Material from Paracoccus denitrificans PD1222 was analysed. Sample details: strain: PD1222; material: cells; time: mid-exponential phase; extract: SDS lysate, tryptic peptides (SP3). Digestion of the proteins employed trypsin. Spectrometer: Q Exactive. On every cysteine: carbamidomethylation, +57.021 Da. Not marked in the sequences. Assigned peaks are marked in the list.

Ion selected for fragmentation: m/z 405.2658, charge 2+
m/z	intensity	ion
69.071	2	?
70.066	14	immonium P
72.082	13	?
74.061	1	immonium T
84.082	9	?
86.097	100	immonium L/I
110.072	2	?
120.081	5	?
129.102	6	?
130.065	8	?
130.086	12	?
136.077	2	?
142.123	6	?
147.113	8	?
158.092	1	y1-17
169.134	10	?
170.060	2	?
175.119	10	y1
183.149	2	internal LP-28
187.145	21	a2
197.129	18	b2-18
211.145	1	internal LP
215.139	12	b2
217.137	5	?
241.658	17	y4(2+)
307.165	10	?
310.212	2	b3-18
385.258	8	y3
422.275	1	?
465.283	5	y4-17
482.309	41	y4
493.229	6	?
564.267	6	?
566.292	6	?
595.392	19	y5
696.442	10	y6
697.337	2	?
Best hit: ITLPPLR (99%)
Backbone bonds with an ion: 5 of 6
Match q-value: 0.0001
Protein's organism: Paracoccus denitrificans
Precursor neutral mass: 808.517 Da
Residues the ladder does not order: P5-L6